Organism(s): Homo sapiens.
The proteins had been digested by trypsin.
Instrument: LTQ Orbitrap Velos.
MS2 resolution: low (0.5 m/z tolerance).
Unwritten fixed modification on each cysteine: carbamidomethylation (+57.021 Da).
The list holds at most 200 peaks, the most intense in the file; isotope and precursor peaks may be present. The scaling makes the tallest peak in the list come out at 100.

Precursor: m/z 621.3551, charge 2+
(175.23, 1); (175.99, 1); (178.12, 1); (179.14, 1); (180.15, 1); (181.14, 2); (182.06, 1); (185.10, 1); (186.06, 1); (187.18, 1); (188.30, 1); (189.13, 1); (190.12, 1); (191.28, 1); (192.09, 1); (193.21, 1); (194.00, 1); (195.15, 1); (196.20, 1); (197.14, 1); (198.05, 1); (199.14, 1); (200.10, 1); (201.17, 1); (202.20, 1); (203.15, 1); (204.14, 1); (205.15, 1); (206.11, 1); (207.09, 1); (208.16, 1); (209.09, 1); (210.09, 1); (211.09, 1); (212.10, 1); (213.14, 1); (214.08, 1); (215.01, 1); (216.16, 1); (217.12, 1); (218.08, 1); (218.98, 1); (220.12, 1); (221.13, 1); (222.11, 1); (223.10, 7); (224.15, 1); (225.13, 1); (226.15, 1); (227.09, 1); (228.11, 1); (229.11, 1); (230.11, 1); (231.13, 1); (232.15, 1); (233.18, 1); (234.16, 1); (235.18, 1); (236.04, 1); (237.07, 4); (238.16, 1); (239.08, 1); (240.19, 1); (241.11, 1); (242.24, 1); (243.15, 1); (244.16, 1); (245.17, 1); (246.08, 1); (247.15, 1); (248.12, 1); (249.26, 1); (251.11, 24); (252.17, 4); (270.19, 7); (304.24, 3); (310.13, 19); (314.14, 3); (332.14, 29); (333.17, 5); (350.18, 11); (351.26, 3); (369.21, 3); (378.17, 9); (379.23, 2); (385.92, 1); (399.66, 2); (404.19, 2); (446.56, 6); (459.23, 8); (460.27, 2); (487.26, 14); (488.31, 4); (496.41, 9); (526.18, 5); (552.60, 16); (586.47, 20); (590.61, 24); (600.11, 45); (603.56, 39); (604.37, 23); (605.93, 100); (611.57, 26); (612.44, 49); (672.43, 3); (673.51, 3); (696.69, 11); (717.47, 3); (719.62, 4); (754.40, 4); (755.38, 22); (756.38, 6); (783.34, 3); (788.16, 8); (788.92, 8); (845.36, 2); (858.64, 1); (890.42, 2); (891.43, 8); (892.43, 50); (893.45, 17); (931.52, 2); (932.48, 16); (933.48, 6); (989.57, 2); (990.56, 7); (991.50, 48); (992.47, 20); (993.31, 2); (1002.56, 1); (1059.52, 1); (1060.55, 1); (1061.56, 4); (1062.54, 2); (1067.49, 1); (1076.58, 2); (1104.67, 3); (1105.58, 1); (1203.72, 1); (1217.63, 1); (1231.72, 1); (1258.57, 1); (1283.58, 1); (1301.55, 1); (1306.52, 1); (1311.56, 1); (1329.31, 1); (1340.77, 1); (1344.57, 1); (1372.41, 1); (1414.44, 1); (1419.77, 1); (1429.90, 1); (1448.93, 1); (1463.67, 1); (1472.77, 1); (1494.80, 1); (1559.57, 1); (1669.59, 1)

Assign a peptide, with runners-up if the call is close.
HLVHK(+4.03)PSEER(+6.02)
Match confidence: 98%

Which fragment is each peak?
181.14 [y1], 223.10 [a2], 251.11 [b2], 310.13 [y2], 332.14 [b3-H2O], 350.18 [b3], 351.26 [b3 M+1], 369.21 [y6-H2O 2+], 378.17 [y6 2+], 446.56 [y7 2+], 459.23 [a4], 487.26 [b4], 488.31 [b4 M+1], 496.41 [y8 2+], 526.18 [y4], 552.60 [y9 2+], 612.44 [precursor-H2O 2+], 755.38 [y6], 756.38 [y6 M+1], 892.43 [y7], 893.45 [y7 M+1], 932.48 [b8], 933.48 [b8 M+1], 991.50 [y8], 992.47 [y8 M+1], 1061.56 [b9], 1062.54 [b9 M+1], 1104.67 [y9], 1105.58 [y9 M+1]

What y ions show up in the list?
y1, y2, y4, y6, y7, y8 and y9.